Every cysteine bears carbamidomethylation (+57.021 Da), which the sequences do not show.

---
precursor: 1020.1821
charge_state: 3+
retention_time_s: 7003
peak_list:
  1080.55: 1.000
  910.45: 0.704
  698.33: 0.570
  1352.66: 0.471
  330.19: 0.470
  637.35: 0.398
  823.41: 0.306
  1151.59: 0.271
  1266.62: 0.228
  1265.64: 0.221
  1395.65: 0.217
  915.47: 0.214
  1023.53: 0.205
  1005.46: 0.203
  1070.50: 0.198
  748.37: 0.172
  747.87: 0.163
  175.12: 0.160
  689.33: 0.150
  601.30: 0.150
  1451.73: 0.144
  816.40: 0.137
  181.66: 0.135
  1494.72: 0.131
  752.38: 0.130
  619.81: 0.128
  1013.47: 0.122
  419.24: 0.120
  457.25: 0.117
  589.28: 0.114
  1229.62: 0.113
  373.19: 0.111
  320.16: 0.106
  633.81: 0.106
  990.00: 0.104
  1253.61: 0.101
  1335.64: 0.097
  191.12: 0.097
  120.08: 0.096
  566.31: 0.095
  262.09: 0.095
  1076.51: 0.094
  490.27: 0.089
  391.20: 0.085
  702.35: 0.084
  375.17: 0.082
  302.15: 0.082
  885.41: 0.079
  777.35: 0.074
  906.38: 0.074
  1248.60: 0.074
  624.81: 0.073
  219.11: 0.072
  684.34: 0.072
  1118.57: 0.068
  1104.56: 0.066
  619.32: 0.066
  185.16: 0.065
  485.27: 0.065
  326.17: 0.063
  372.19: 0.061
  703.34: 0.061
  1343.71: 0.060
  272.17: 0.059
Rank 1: AFTAVEEHQGPVEVLVSNAGLSADAFLMR
Assignment confidence: near certain
Elemental formula: C135H212N36O43S
Matched intensity: 74%
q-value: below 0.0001
Taxon: Mycobacterium tuberculosis
Order not shown by the fragments: A1-F2, E6-H8, P11-V12, L27-M28
Fragment matches: immonium F 120.08, y1 175.12, a2 191.12, b2 219.11, b3-18 302.15, b3 320.16, internal PVE 326.17, internal VSNA 372.19, b4-18 373.19, b4 391.20, y3 419.24, b5 490.27, y4 566.31, b6-18 601.30, b12-18(2+) 624.81, b12(2+) 633.81, y5 637.35, b13-18(2+) 689.33, b13(2+) 698.33, b14(2+) 747.87, b14(2+) iso1 748.37, y6 752.38, y7 823.41, b8 885.41, y8 910.45, b19(2+) 990.00, b9 1013.47, y9 1023.53, b10 1070.50, y10 1080.55, b22(2+) 1118.57, y11 1151.59, b12-18 1248.60, y12 1265.64, b12 1266.62, y13-17 1335.64, y13 1352.66, b13 1395.65, y14 1451.73, b14 1494.72
Likely also present: M(+15.99)NLGDLTNFVEKPLAAVSNIVNTPNSAGR [z=3] - b2 262.09, b3 375.17, y7 702.35, y8 816.40, y9 915.47, y12 1229.62

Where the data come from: This one is from Mycobacterium tuberculosis H37Rv. Protein digestion was performed with trypsin. Acquired on Orbitrap Eclipse.